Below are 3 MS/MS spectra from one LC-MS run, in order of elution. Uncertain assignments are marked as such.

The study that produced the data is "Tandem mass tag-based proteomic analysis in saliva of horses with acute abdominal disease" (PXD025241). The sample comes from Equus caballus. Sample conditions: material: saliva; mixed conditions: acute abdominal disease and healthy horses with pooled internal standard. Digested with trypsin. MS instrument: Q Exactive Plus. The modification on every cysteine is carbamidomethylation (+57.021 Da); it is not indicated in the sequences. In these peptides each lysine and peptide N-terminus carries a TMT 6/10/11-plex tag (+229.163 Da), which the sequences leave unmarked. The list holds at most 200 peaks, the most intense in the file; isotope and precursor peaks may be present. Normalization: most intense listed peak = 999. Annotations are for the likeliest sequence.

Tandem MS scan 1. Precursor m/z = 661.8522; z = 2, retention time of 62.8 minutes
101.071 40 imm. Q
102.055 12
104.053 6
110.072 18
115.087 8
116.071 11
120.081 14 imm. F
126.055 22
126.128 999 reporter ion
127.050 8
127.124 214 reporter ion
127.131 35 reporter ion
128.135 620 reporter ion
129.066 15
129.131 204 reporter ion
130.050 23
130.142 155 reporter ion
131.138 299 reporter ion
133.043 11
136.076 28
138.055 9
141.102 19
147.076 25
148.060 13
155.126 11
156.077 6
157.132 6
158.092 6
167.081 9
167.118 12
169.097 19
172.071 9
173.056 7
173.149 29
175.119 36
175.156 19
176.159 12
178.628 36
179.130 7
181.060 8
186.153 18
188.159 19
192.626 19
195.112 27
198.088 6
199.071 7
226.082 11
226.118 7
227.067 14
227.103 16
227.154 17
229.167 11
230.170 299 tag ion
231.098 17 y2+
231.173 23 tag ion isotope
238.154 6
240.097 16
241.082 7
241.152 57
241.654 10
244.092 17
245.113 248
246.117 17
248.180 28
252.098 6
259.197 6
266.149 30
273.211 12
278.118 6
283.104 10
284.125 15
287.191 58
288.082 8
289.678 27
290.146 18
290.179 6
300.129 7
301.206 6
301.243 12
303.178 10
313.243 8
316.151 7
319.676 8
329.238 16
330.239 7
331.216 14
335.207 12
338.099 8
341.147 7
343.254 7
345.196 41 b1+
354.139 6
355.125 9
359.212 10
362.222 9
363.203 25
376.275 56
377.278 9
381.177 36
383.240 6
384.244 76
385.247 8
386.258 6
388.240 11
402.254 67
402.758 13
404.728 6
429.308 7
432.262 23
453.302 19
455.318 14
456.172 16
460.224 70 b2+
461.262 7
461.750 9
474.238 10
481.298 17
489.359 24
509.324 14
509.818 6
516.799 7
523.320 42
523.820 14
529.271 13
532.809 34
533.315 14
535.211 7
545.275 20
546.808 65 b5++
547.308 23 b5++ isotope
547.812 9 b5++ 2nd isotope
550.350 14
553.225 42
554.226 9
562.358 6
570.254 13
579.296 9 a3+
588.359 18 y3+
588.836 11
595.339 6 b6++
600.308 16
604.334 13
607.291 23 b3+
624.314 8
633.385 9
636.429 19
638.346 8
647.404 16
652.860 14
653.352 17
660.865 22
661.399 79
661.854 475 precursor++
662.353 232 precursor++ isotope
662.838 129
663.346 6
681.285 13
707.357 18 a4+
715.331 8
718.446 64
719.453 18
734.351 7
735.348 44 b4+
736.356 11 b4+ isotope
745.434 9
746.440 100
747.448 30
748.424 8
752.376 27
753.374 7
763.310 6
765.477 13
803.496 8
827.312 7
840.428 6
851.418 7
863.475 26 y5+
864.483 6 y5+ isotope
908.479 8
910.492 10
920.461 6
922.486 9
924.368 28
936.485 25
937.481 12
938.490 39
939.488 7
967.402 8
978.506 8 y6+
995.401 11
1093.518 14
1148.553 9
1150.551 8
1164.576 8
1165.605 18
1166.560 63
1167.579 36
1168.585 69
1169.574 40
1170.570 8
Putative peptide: DDFQKPD
How sure: possible, 50%

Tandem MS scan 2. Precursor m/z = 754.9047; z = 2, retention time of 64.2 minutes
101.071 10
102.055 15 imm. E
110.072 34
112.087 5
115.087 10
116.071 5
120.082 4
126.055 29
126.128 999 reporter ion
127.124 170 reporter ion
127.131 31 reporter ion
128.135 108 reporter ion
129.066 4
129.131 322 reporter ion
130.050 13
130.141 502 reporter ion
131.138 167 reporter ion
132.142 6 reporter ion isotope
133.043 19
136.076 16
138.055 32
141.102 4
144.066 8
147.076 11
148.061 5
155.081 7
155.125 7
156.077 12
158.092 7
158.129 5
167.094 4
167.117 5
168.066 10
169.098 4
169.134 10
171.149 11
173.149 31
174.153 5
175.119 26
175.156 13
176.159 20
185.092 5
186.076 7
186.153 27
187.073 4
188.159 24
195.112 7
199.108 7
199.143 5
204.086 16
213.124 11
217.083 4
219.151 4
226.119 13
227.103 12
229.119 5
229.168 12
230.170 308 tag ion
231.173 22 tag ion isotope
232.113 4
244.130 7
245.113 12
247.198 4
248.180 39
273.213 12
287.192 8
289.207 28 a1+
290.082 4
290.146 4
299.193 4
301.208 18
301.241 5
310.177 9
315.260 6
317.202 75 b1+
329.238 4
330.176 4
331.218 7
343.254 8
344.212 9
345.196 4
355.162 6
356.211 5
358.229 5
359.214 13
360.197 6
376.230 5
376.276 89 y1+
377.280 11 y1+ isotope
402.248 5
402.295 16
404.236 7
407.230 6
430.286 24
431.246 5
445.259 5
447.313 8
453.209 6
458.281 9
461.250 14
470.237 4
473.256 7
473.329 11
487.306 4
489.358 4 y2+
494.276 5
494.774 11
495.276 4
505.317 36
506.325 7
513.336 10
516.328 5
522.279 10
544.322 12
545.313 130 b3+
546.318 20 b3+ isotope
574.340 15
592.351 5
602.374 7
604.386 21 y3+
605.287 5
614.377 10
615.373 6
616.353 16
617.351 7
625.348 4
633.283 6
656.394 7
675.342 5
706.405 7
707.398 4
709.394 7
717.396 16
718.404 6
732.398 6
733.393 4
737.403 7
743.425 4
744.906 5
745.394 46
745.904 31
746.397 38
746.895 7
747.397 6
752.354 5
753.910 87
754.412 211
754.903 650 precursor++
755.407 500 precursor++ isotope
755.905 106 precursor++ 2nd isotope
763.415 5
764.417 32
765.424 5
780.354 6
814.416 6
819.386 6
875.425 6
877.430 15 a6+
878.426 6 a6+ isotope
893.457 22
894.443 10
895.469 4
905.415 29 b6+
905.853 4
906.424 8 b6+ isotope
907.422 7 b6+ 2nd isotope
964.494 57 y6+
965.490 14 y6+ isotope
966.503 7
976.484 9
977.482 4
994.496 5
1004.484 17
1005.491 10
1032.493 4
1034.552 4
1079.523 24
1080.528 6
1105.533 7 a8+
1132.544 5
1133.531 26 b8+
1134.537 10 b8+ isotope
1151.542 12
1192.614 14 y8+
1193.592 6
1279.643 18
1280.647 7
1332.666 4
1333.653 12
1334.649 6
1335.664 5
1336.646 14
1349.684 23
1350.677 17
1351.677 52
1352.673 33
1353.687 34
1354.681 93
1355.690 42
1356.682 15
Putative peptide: SEVDMNDIK
How sure: likely, 80%

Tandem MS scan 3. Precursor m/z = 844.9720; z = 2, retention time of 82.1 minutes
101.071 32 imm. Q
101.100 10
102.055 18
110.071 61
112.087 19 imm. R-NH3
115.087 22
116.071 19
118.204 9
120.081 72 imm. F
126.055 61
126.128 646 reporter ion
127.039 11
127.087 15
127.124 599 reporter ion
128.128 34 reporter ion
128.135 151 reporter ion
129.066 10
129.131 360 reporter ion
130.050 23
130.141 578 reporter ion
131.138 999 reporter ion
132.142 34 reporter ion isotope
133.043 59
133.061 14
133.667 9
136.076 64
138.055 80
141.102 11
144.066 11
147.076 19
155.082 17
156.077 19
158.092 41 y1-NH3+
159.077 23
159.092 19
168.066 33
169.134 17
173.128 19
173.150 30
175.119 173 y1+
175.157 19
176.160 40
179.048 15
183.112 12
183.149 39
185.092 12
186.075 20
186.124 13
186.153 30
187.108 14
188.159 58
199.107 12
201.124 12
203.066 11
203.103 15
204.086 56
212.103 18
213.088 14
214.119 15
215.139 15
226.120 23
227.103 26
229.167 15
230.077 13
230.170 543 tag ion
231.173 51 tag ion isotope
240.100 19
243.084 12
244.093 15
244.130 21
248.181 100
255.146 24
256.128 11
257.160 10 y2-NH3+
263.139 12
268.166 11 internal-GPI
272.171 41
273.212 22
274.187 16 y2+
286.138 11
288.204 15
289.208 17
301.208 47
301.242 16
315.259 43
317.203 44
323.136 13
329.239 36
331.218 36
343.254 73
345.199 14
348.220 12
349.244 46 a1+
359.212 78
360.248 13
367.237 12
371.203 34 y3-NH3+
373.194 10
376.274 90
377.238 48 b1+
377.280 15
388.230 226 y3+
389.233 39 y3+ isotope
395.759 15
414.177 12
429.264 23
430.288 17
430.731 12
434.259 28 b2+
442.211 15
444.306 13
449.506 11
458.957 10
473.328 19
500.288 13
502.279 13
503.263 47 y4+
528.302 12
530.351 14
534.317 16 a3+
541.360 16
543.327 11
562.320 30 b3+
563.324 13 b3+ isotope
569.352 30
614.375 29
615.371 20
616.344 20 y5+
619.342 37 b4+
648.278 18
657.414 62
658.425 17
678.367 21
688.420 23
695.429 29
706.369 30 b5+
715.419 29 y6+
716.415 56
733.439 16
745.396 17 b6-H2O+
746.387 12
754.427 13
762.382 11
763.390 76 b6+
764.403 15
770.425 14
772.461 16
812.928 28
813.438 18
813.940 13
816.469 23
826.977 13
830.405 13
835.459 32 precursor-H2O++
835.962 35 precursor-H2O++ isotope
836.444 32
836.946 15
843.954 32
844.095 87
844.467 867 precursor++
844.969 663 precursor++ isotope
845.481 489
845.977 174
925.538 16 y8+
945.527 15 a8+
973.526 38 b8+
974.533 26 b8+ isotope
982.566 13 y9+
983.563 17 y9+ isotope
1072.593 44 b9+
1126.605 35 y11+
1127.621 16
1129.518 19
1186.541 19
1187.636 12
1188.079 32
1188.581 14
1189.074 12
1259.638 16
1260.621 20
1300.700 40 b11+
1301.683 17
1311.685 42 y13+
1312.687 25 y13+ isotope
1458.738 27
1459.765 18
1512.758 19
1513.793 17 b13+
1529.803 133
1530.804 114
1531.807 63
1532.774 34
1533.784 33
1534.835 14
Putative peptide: FGQGSGPIVLDNVR with an M+1 precursor
How sure: confident, 99%
Calculated monoisotopic mass: 1686.9256 Da | Bonds covered: 12 of 13 | Order not fixed by the main ion series: P7-I8